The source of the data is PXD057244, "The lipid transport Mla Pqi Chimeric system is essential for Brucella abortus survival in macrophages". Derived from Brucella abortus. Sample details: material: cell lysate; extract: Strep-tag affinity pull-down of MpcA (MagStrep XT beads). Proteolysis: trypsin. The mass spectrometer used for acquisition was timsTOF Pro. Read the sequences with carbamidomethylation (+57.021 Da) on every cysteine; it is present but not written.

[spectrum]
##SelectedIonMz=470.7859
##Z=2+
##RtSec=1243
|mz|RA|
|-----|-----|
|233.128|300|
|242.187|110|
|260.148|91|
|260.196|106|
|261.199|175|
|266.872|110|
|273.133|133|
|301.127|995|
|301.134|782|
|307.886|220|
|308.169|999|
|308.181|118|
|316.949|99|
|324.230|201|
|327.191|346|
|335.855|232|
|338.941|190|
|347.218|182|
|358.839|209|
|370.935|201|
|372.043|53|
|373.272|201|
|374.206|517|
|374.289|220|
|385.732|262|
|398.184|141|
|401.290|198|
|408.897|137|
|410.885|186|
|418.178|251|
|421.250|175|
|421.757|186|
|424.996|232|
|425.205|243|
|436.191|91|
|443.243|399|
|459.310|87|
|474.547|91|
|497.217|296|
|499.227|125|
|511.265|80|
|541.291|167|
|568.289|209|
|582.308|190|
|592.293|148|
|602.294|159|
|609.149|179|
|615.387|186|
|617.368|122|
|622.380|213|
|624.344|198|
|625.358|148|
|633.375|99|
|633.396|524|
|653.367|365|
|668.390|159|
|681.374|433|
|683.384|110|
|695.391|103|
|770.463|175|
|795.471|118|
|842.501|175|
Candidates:
#1 VAHYPLIK [95%]
Mods: none
Elemental formula: C46H73N11O10
Monoisotopic mass: 939.5542 Da
Precursor mass error: +3.2 ppm
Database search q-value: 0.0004
Protein: Dipeptide epimerase (BruAb1_1023, Q57DB1)
Organism: Brucella abortus
Residues the ladder does not order: Y4-P5, I7-K8
Fragment assignments: 242.187 (y2-H2O), 260.196 (y2), 308.169 (b3), 324.230 (internal-PLI), 374.206 (internal-YPL), 385.732 (y6 2+), 398.184 (internal-HYP), 421.250 (y7 2+), 511.265 (internal-HYPL), 568.289 (b5), 633.396 (y5), 681.374 (b6), 770.463 (y6)